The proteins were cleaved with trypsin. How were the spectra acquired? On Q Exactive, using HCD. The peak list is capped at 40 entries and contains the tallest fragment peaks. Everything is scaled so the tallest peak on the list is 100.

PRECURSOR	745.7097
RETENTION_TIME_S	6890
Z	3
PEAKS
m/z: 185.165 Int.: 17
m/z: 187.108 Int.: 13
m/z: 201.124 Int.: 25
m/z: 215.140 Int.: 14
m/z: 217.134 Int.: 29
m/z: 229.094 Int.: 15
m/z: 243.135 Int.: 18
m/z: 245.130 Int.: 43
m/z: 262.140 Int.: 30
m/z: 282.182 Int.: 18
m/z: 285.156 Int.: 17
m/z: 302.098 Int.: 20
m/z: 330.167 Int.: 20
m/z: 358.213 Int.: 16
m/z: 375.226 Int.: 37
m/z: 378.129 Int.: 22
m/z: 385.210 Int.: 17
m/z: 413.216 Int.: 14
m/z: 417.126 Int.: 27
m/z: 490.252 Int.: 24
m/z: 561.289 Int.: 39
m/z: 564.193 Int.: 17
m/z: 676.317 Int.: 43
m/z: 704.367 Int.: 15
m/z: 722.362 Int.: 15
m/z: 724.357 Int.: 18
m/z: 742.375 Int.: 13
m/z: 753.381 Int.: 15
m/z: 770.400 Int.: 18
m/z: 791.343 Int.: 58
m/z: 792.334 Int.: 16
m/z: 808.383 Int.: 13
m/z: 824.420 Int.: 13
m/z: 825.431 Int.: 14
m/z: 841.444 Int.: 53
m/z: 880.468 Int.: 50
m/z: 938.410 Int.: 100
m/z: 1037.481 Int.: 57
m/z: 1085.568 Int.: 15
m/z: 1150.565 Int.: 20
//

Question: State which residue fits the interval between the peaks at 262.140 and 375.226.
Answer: The separation is 113.086, consistent with leucine or isoleucine (L/I) at residue mass 113.084.

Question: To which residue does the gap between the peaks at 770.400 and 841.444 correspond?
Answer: The two peaks differ by 71.044; this matches alanine (A), residue mass 71.037.

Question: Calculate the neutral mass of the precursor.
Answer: 2234.107 Da; that is (m/z − 1.00728) times 3.

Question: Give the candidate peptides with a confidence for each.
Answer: VSLELGGNAPFIVFDDADLDK (prob. 0.99)

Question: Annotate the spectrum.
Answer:
mz,ion
187.108,b2+
201.124,int(SL)
215.140,int(LE-CO)
217.134,int(PF-CO)
229.094,int(GGN)
243.135,int(LE)
245.130,int(PF)
262.140,y2+
282.182,b3-H2O+
302.098,int(DDA)
330.167,int(SLE)
358.213,int(PFI)
375.226,y3+
378.129,int(FDD)
417.126,int(DDAD)
490.252,y4+
561.289,y5+
676.317,y6+
724.357,y13-H2O++
753.381,b8-NH3+
770.400,b8+
791.343,y7+
824.420,b9-NH3+
841.444,b9+
938.410,y8+
1037.481,y9+
1085.568,b11+
1150.565,y10+

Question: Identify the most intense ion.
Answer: That peak, m/z 938.410, is y8+: the last 8 residues (FDDADLDK), charge 1+.

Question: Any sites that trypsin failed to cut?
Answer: None present.

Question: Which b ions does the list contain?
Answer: b2, b8, b9 and b11.